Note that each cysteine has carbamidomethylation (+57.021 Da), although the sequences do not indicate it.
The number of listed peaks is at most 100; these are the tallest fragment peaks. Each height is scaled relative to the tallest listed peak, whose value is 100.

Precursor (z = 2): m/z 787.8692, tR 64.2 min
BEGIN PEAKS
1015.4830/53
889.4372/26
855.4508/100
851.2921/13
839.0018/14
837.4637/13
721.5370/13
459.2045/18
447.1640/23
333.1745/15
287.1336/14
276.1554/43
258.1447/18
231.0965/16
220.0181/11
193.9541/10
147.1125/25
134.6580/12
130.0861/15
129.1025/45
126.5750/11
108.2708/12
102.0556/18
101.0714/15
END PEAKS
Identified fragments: y8 at 855.45, y9 at 1015.48, y1-H2O at 129.10, y2 at 276.16, y1 at 147.11, b4 at 447.16, y2-H2O at 258.14, Imm-E at 102.06, y3 at 333.17, y1-NH3 at 130.09, Imm-Q at 101.07, b3 at 287.13
Peptide: TGQCICPPNTIGEK
P(correct): 0.99
Other contenders: n/a
Chemical formula: C64H107N19O23S2 | Intensity explained: 69% | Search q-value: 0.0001 | Stretches of unproven order: T1-Q3, P7-I11

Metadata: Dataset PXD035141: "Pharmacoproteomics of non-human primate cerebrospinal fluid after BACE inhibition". Sample origin: Macaca mulatta. Recorded for this sample: material: cerebrospinal fluid. The proteins had been digested by trypsin. Peptides were fragmented with HCD and the spectra were recorded on Q Exactive.